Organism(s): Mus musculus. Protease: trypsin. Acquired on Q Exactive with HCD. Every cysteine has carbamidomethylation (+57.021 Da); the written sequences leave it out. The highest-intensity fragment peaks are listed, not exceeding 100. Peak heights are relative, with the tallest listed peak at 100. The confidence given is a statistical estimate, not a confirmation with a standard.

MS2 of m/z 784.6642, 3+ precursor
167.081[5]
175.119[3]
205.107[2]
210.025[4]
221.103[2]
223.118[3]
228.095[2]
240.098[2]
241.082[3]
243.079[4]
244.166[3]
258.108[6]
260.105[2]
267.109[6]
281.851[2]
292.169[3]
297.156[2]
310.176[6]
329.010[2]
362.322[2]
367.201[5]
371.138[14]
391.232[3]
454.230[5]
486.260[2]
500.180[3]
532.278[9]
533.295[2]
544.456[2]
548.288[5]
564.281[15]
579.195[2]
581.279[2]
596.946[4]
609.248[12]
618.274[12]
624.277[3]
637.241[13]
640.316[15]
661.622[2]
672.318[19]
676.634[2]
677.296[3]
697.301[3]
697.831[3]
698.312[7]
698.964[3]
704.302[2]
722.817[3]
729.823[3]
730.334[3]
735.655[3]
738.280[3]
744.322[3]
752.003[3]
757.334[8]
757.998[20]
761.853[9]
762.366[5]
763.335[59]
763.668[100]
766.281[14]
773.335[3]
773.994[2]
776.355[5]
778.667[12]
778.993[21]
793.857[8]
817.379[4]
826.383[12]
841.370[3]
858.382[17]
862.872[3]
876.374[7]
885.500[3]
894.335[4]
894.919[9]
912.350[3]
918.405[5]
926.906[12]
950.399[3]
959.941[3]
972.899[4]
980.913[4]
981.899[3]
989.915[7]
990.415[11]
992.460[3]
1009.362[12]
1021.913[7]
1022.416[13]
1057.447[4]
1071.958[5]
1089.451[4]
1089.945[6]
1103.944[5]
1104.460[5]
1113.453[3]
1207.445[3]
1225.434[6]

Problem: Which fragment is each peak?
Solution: b2 at 243.08; y2 at 310.18; y3 at 367.20; b3 at 371.14; y4 at 454.23; b4 at 500.18; y9-CH4SO^2 at 532.28; y9^2 at 564.28; a5 at 609.25; b5 at 637.24; y11-CH4SO^2 at 640.32; y11^2 at 672.32; y12-CH4SO^2 at 697.83; y12^2 at 729.82; p-CH4SO^3 at 763.34; p-CH4SO^3 iso1 at 763.67; b6 at 766.28; p-H2O^3 at 778.67; p-NH3^3 at 778.99; y13^2 at 793.86; y7 at 858.38; b14^2 at 876.37; b7 at 894.34; y15-NH3^2 at 918.41; y15^2 at 926.91; b8 at 1009.36; b17^2 at 1021.91; b17^2 iso1 at 1022.42; b10-H2O at 1207.45; b10 at 1225.43

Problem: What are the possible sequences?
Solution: [Gln->pyro-Glu]-QMQEHEQDSELREQM[Oxidation]SGYK
Reliability: 99%

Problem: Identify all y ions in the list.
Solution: y2, y3, y4, y7, y9, y11, y12, y13 and y15.

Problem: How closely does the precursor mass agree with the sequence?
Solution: Theory gives m/z 784.6671; the error is then -3.7 ppm.

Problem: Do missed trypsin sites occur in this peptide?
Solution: Missed after R12; count 1.

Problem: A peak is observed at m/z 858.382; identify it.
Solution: The identity of the m/z 858.382 peak is y7: the last 7 residues (EQMSGYK), charge 1+.